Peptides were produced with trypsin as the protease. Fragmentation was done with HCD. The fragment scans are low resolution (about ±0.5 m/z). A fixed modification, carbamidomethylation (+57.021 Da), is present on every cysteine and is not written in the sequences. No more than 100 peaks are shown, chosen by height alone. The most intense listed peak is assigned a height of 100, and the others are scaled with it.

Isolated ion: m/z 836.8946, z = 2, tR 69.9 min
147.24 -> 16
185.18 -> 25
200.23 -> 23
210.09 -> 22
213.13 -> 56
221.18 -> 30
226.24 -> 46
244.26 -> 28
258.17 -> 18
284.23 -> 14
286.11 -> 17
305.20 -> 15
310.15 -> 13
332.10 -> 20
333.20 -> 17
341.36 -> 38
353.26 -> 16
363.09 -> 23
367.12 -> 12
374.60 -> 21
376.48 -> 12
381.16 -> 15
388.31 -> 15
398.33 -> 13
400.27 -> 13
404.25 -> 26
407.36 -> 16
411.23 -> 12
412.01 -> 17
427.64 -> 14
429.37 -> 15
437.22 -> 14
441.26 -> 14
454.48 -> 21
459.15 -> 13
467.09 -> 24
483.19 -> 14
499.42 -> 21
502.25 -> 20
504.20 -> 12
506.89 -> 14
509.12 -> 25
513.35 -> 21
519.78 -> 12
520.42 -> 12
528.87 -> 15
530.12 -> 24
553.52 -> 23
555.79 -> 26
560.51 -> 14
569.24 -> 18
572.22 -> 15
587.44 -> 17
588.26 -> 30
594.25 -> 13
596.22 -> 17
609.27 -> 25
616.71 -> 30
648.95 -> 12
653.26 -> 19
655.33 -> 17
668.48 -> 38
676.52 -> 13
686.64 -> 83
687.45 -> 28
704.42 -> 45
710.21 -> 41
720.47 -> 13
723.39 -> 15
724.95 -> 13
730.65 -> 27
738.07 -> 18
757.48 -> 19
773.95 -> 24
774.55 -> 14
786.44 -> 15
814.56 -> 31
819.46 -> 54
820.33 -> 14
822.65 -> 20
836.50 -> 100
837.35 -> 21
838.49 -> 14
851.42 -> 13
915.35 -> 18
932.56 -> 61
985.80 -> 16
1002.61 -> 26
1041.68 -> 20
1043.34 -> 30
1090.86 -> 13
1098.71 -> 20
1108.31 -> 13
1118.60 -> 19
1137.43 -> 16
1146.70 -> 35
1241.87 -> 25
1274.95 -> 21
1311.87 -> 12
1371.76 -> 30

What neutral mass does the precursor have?
1671.775 Da, found by subtracting 1.00728 from the m/z and multiplying the difference by 2.

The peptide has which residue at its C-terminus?
That is lysine (K).

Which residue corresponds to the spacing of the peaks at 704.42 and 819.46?
The difference is 115.04, which corresponds to aspartate (D), residue mass 115.03.

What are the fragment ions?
{"147.24": "y(1)", "404.25": "y(3)", "704.42": "y(6)", "819.46": "y(7)", "932.56": "y(8)", "1146.70": "y(10)", "1371.76": "y(12)", "686.64": "y(12) 2+", "213.13": "b(2)-H2O", "284.23": "b(3)-H2O", "381.16": "b(4)-H2O", "723.39": "b(7)-H2O", "499.42": "a(5)", "820.33": "y(7) isotope"}

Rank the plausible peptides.
ETAPQDVIDGQDAWK (99%)

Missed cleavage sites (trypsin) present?
The peptide contains none.

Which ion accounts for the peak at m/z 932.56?
It is y(8) at m/z 932.56: the last 8 residues (IDGQDAWK), charge 1+.

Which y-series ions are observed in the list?
y1, y3, y6, y7, y8, y10 and y12.

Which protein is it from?
NAD(P)H dehydrogenase (quinone) (DR_A0214, Q9RYU4), residues 43 to 57.